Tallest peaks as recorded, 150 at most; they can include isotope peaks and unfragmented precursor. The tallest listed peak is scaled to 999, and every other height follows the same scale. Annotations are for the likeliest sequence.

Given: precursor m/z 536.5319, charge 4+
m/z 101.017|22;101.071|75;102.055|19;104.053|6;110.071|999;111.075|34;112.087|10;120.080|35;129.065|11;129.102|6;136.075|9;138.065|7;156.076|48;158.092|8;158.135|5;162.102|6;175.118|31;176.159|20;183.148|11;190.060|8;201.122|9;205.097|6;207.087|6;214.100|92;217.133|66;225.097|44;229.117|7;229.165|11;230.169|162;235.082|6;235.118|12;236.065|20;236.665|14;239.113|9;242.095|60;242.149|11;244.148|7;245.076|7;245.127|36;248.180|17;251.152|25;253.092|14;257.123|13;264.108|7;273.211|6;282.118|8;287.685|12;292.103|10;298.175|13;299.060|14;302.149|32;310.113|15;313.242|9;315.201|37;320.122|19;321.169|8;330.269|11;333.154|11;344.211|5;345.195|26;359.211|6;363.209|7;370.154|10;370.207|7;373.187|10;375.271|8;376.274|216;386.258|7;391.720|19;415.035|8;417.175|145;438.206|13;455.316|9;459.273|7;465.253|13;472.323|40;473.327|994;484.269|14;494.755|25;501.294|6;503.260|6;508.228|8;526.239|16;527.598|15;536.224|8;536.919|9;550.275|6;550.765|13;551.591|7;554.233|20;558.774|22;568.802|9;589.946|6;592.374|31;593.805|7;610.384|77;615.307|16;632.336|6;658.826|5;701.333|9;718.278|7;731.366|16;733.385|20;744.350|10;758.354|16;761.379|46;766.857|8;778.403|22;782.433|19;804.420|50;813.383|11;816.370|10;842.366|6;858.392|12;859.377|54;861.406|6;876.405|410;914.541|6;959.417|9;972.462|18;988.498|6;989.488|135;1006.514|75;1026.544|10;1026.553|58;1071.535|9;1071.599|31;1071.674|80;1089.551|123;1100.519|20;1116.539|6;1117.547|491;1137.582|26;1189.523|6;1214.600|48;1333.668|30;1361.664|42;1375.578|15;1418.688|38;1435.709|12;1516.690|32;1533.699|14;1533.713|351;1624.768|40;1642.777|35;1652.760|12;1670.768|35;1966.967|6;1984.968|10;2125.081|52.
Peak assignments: Imm-Q = 101.071, Imm-E = 102.055, Imm-M = 104.053, Imm-H = 110.071, Imm-H 13C = 111.075, Imm-R-17 = 112.087, Imm-F = 120.080, internal DI-28 = 201.122, internal FG = 205.097, internal PF-28 = 217.133, internal DH-28 = 225.097, internal DI = 229.117, intact tag = 230.169, internal HP = 235.118, b2-18^2 = 242.149, internal ED = 245.076, internal PF = 245.127, b2^2 = 251.152, internal DH = 253.092, internal PFG = 302.149, internal GDH = 310.113, internal FGD = 320.122, b1 = 345.195, y4^2 = 363.209, internal QPF = 373.187, y1 = 376.274, y5^2 = 391.720, internal PFGD = 417.175, y2-18 = 455.316, y6^2 = 465.253, y2 = 473.327, b2-17 = 484.269, b2 = 501.294, b7-18^2 = 550.275, b7-17^2 = 550.765, internal PFGDH = 554.233, y8-18^2 = 568.802, b13^3 = 589.946, y3-18 = 592.374, y3 = 610.384, b3-17 = 615.307, b3 = 632.336, b10-17^2 = 701.333, a4 = 733.385, b4-17 = 744.350, b11-18^2 = 758.354, b4 = 761.379, y5 = 782.433, b5-18 = 858.392, b5-17 = 859.377, b5 = 876.405, b6-17 = 972.462, b6 = 989.488, y7 = 1026.553, a7 = 1089.551, b7-17 = 1100.519, b7 = 1117.547, y8-17 = 1137.582, b8 = 1214.600, a9 = 1333.668, b9 = 1361.664, b10 = 1418.688, b11-17 = 1516.690, b11 = 1533.713, a12 = 1642.777, b12-18 = 1652.760, b12 = 1670.768
Possible peptides:
1. [TMT6plex]-DRMEDIQPFGDHPK[TMT6plex], probability 0.99
Modifications: a TMT 6/10/11-plex tag on the N-terminus and a TMT 6/10/11-plex tag on K14; Formula: C88[13C]8H149N23[15N]2O28S; Theoretical neutral mass: 2142.0934 Da; Error: +2.4 ppm; Matched intensity: 80%; Cleavages seen: 13 of 13; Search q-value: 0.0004; Observed mass: 2142.098 Da; Order taken from the database: none

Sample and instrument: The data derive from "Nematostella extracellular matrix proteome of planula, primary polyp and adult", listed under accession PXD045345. Derived from Nematostella vectensis. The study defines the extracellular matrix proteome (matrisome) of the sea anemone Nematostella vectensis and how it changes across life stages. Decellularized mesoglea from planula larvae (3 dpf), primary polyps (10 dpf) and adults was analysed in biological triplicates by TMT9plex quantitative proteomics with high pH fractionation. Recorded for this sample: material: decellularized mesoglea (extracellular matrix). The digesting enzyme was trypsin. The instrument in this experiment was Q Exactive.